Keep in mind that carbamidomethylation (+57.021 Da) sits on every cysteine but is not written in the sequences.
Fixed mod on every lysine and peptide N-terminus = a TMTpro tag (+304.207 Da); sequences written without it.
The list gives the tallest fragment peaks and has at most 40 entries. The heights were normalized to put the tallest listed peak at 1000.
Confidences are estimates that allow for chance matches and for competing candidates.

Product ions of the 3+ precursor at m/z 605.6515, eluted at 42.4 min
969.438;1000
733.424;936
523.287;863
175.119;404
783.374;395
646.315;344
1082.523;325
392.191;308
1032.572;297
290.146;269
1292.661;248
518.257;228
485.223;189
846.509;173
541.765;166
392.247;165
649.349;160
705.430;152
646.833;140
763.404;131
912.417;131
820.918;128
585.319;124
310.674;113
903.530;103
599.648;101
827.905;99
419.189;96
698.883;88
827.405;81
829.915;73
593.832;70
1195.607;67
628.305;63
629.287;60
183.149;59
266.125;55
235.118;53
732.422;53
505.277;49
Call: SMPLIGEHQVEDR
P(correct): 99%
Next best: none found
Modified residues: only the fixed ones
Chemical formula: C71[13C]7H128N20[15N]2O25S
Theoretical neutral mass: 1813.9317 Da
Explained intensity: 93%
Backbone bonds with an ion: 12 of 12
Source protein: Synapsin-2 (Syn2, Q64332)
Residues: 392-404
Organism: Mus musculus
Termini: one end was not made by the enzyme
Stretches of unproven order: none
Peak annotations: 175.119 -> y1+; 290.146 -> y2+; 419.189 -> y3+; 518.257 -> y4+; 646.315 -> y5+; 783.374 -> y6+; 392.191 -> y6++; 912.417 -> y7+; 969.438 -> y8+; 485.223 -> y8++; 1082.523 -> y9+; 541.765 -> y9++; 1195.607 -> y10+; 1292.661 -> y11+; 646.833 -> y11++; 392.247 -> b1+; 523.287 -> b2+; 733.424 -> b4+; 846.509 -> b5+; 903.530 -> b6+; 1032.572 -> b7+; 585.319 -> b8++; 649.349 -> b9++; 698.883 -> b10++; 763.404 -> b11++; 820.918 -> b12++; 628.305 -> y5-H2O+; 629.287 -> y5-NH3+; 505.277 -> b2-H2O+; 705.430 -> a4+; 599.648 -> precursor-H2O+++; 266.125 -> internal HQ

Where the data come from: Sample organism: Mus musculus. The protein sample was treated with trypsin for digestion. Note that fragmentation was by HCD.